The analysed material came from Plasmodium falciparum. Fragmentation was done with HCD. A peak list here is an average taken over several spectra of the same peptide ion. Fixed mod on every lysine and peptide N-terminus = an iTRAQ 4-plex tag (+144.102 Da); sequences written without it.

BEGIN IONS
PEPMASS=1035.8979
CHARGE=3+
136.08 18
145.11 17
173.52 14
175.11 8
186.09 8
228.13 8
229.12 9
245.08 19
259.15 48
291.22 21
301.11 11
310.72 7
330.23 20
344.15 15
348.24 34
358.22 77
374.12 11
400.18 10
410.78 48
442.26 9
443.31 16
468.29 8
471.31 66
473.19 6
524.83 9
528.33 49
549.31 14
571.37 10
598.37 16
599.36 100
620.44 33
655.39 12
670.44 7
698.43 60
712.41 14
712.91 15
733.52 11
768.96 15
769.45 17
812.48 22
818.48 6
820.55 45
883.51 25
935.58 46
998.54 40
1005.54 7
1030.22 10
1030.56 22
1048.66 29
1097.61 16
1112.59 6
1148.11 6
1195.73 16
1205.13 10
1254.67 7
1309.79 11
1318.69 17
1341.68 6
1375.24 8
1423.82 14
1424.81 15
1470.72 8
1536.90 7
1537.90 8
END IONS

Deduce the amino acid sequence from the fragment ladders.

The precursor at m/z 1035.8979, charge 3+, has a neutral mass of 3104.672 Da.

Start at 19.018 (water plus a proton) and follow the y series from the C-terminus:
y1 291.22: +272.20 = K(+144.10)
y2 348.24: +57.02 = G
y3 620.44: +272.20 = K(+144.10)
y4 733.52: +113.08 = L/I
y5 820.55: +87.03 = S
y6 935.58: +115.03 = D
y7 1048.66: +113.08 = L/I
y8 1195.73: +147.07 = F
y9 1309.79: +114.06 = N
y10 1423.82: +114.03 = N
y11 1536.90: +113.08 = L/I
Whole peptide (MH+) minus the last y ion: 1568.78 = residues not identified by this step

b series, N-terminal residue first, counted from a proton (1.007):
b1 259.15: +258.14 = N with the terminal +144.10
b2 358.22: +99.07 = V
b3 471.31: +113.09 = L/I
b4 528.33: +57.02 = G
b5 599.36: +71.03 = A
b6 698.43: +99.07 = V
b7 812.48: +114.05 = N
b8 883.51: +71.03 = A
b9 998.54: +115.03 = D
b10 1097.61: +99.07 = V
b12 1341.68: +244.07 = a gap consistent with D + E, or M(+15.99) + P
b13 1470.72: +129.04 = E

From b 1470.72, y 1536.90 and the neutral mass: 99.07 = V

Reading, N- to C-terminus: NVLGAVNADV(244.07 Da)EVLNNFLDSLKGK (unresolved stretches are given as masses). Each L may be isoleucine.

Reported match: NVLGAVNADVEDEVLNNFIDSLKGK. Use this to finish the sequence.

- ED: calculated 244.070, observed 244.07
Its calculated mass is 3104.672 Da, and the precursor gives 3104.672.

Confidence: 0.99
Annotated peaks:
b5 599.36
b2 358.22
b3 471.31
b6 698.43
b4 528.33
y5^2+ 410.78
b1 259.15
y6 935.58
y5 820.55
b9 998.54
y2 348.24
y3 620.44
y7 1048.66
b8 883.51
precursor-NH3^3+ iso1 1030.56
b7 812.48
y1 291.22
a2 330.23
internal ED 245.08
y11^2+ iso1 769.45
tag ion 145.11
y8^2+ 598.37
y8 1195.73
b10 1097.61
a3 443.31
y10^2+ iso1 712.91
internal DVE 344.15
y10 iso1 1424.81
y11^2+ 768.96
y10^2+ 712.41
y10 1423.82
y9^2+ 655.39
internal NAD 301.11
y9 1309.79
internal EDE 374.12
y4 733.52
a5 571.37
precursor-NH3^3+ 1030.22
internal VNAD 400.18
y7^2+ 524.83
internal VE 229.12
internal NA 186.09
b13 1470.72
internal LN 228.13
y11 iso1 1537.90
y6^2+ 468.29
y11 1536.90
a6 670.44
y3^2+ 310.72
internal VEDE 473.19
b12 1341.68
y12^2+ 818.48